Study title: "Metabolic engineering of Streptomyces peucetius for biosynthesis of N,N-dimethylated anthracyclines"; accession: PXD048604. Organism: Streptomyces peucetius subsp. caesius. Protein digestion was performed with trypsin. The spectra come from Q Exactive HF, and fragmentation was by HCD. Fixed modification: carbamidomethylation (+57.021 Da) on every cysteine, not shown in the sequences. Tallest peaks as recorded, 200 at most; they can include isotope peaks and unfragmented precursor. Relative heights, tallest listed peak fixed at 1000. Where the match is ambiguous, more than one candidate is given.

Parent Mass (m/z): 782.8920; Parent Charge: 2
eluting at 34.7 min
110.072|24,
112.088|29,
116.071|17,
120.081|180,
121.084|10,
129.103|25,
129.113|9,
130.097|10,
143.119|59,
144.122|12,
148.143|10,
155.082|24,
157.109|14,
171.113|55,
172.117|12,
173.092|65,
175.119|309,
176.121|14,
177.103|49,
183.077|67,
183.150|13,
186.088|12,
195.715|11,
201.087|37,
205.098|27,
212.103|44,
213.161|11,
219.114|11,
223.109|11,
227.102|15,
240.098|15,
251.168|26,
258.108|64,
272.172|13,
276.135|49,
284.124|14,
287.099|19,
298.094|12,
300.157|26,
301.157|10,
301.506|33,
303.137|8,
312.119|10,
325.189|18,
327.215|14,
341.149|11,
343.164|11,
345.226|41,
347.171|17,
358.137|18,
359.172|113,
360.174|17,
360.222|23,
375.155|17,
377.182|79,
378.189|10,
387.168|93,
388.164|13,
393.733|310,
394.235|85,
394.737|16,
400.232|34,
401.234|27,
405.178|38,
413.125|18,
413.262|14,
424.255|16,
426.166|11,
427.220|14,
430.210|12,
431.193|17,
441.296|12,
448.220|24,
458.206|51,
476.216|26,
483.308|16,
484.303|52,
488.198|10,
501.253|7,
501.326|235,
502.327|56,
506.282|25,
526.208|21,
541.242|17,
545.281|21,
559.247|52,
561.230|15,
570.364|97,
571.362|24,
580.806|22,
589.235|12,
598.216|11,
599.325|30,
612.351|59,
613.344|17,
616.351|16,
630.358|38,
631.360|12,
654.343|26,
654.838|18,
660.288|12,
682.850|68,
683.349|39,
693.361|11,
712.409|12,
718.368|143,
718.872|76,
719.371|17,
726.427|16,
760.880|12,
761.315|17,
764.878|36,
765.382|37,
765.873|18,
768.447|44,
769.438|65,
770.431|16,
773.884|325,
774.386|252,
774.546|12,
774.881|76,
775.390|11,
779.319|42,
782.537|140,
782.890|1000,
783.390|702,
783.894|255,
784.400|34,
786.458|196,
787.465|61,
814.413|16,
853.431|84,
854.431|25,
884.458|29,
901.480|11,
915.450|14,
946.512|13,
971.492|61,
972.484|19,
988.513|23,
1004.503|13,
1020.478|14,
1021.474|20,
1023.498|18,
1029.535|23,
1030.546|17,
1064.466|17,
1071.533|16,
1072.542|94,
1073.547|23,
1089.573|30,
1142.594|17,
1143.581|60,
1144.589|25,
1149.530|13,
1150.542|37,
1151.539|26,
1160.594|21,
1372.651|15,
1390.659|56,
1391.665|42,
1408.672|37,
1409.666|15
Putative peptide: EAGFATSDGLDAVRR
Match probability: 99%
Close rivals: none
PTMs: none | Chemical formula: C65H105N21O24 | Monoisotopic mass: 1563.7641 Da | Matched intensity: 76% | Cleavages seen: 11 of 14 | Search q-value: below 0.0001 | Order not fixed by the main ion series: G9-L10, A12-R14
Peak annotations: imm R-NH3 at 112.088 | imm F at 120.081 | imm F isotope at 121.084 | imm R at 129.113 | internal GL-CO at 143.119 | internal GL-CO isotope at 144.122 | y1-H2O at 157.109 | internal GL at 171.113 | internal GL isotope at 172.117 | a2 at 173.092 | y1 at 175.119 | y1 isotope at 176.121 | internal GF-CO at 177.103 | b2-H2O at 183.077 | b2 at 201.087 | internal GF at 205.098 | internal FA at 219.114 | b3-H2O at 240.098 | b3 at 258.108 | internal AGF at 276.135 | internal LDA at 300.157 | internal LDA isotope at 301.157 | internal AVR at 327.215 | internal AGFA at 347.171 | a4 at 377.182 | a4 isotope at 378.189 | b4-H2O at 387.168 | y7++ at 393.733 | y7++ isotope at 394.235 | y7++ 2nd isotope at 394.737 | b4 at 405.178 | y3-NH3 at 413.262 | a5 at 448.220 | b5-H2O at 458.206 | b5 at 476.216 | y4-NH3 at 484.303 | y4 at 501.326 | y4 isotope at 502.327 | y10++ at 545.281 | b6-H2O at 559.247 | y11++ at 580.806 | y5-NH3 at 599.325 | y5 at 616.351 | y12++ at 654.343 | y13++ at 682.850 | y13++ isotope at 683.349 | y6-NH3 at 712.409 | y14++ at 718.368 | y14++ isotope at 718.872 | y14++ 2nd isotope at 719.371 | b8-H2O at 761.315 | y7-H2O at 768.447 | y7-NH3 at 769.438 | parent-H2O++ at 773.884 | parent-H2O++ isotope at 774.386 | parent-H2O++ 2nd isotope at 774.881 | b8 at 779.319 | parent++ at 782.890 | parent++ isotope at 783.390 | parent++ 2nd isotope at 783.894 | parent++ 3rd isotope at 784.400 | y7 at 786.458 | y7 isotope at 787.465 | y8-NH3 at 884.458 | y8 at 901.480 | y9-NH3 at 971.492 | y9 at 988.513 | y10-NH3 at 1072.542 | y10-NH3 isotope at 1073.547 | y10 at 1089.573 | y11-H2O at 1142.594 | y11-NH3 at 1143.581 | y11-NH3 isotope at 1144.589 | y11 at 1160.594 | b14-H2O at 1372.651 | b14 at 1390.659 | b14 isotope at 1391.665